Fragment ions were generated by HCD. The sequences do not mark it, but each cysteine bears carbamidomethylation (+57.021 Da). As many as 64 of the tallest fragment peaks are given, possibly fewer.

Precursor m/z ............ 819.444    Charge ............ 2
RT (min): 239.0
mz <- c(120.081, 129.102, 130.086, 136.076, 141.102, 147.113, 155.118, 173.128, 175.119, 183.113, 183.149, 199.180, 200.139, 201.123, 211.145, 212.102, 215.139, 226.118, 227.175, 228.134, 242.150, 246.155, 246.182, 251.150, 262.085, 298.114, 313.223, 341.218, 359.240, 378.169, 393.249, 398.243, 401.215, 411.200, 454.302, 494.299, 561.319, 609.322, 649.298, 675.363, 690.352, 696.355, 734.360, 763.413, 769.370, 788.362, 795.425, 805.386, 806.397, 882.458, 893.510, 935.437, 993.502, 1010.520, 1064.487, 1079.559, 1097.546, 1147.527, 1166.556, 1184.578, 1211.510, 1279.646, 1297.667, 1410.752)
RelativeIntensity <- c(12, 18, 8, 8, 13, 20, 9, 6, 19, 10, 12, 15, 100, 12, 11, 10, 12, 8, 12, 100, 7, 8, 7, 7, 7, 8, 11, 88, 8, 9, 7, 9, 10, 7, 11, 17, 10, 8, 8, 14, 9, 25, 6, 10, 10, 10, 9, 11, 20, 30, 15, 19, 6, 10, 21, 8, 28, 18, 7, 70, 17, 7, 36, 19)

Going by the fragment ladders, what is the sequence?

A neutral mass of 1636.873 Da follows from the precursor at m/z 819.444 with charge 2+.

y ions, from the C-terminus, starting at water plus a proton (19.018):
y1 147.113: +128.095 = K
y2 246.182: +99.069 = V
y3 393.249: +147.067 = F
y4 494.299: +101.050 = T
y5 609.322: +115.023 = D
y6 696.355: +87.033 = S
y7 795.425: +99.070 = V
y8 882.458: +87.033 = S
y9 1010.520: +128.062 = Q
y10 1097.546: +87.026 = S
y11 1184.578: +87.032 = S
y12 1297.667: +113.089 = L/I
y13 1410.752: +113.085 = L/I
What remains between the final y ion and the whole peptide (MH+)? 227.13 = a gap (could be A + R, or L/I + N, or Q + V, in either order)

From the N-terminus, the b series, with one proton (1.007) as its origin:
b2 228.134: +227.127 = a gap (could be A + R, or L/I + N, or Q + V, in either order)
b3 341.218: +113.084 = L/I
b4 454.302: +113.084 = L/I

What the steps support is <227.127>LLSSQSVSDTFVK; they leave the rest open. L is written for L/I.

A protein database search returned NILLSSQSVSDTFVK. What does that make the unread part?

227.127: NI, 227.127 by calculation
Calculated mass 1636.867 Da; observed 1636.873 Da.

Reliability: confident, 99%
Marked peaks:
| m/z | ion |
|---|---|
| 147.113 | y1 |
| 246.182 | y2 |
| 393.249 | y3 |
| 494.299 | y4 |
| 609.322 | y5 |
| 696.355 | y6 |
| 795.425 | y7 |
| 882.458 | y8 |
| 1010.520 | y9 |
| 1097.546 | y10 |
| 1184.578 | y11 |
| 1297.667 | y12 |
| 1410.752 | y13 |
| 228.134 | b2 |
| 341.218 | b3 |
| 454.302 | b4 |
| 129.102 | y1-H2O |
| 130.086 | y1-NH3 |
| 1166.556 | y11-H2O |
| 1279.646 | y12-H2O |
| 200.139 | a2 |
| 313.223 | a3 |
| 173.128 | int. LS-CO |
| 183.113 | int. LS-H2O |
| 199.180 | int. IL-CO |
| 201.123 | int. LS |
| 227.175 | int. IL |
| 120.081 | Imm-F |